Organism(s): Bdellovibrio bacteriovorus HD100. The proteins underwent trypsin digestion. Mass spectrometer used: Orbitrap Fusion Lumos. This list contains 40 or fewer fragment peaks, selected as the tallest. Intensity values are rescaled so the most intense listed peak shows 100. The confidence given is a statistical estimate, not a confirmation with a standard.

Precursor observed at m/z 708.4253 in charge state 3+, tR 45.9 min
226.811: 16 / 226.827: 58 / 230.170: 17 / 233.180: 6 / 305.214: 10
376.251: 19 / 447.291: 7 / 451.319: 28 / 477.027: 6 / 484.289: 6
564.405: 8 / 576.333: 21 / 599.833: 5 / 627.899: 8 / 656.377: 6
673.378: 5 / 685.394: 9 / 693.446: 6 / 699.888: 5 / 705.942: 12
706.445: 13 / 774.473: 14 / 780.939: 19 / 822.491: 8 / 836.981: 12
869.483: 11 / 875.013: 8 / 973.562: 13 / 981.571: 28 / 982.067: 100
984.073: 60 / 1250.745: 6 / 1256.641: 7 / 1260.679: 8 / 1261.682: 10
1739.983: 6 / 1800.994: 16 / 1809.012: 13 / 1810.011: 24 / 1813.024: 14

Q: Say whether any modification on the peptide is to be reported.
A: Modified: yes (a TMTpro tag on the N-terminus, a TMTpro tag on K7 and a TMTpro tag on K11).

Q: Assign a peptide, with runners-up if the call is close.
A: (tmtpro)-AAEHGVK(tmtpro)EEIK(tmtpro) - 99%

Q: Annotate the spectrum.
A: 451.32: y1; 576.33: b3; 376.25: b1; 774.47: y8²⁺; 706.45: y7²⁺ M+1; 836.98: b10²⁺; 705.94: y7²⁺; 869.48: b6; 305.21: whole tag; 564.41: y2; 627.90: y5²⁺; 822.49: y4; 447.29: b2; 693.45: y3